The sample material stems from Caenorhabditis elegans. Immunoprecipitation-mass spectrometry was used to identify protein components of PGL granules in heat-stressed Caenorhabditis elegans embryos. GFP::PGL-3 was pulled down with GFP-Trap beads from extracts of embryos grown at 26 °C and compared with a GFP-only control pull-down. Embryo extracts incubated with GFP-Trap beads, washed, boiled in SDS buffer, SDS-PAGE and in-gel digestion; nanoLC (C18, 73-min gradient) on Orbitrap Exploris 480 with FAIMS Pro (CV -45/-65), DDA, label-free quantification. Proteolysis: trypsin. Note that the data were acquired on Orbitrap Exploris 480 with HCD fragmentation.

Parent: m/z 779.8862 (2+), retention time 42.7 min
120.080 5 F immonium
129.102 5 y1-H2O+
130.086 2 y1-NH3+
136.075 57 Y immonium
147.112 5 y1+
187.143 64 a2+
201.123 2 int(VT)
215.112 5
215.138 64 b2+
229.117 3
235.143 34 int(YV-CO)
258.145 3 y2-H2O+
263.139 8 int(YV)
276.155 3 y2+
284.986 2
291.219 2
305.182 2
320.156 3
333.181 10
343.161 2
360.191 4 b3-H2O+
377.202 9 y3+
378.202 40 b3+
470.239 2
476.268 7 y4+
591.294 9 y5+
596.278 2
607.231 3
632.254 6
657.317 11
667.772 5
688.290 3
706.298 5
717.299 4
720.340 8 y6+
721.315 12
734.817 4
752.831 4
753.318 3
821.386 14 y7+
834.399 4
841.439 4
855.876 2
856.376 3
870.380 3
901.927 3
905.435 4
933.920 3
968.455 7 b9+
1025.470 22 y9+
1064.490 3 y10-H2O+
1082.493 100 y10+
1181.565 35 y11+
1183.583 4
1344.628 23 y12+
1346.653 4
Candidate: TLYVGGFTEDVTEK, 0.99
PTMs: none
Chemical formula: C70H107N15O25
Precursor mass error: +1.0 ppm
Matched intensity: 81%
From protein: Peptidyl-prolyl cis-trans isomerase E (cyn-13, Q9U2S6)
Position in protein: 12-25
Protein's organism: Caenorhabditis elegans
Precursor neutral mass: 1557.758 Da
Order not fixed by the main ion series: T1-L2, G6-F7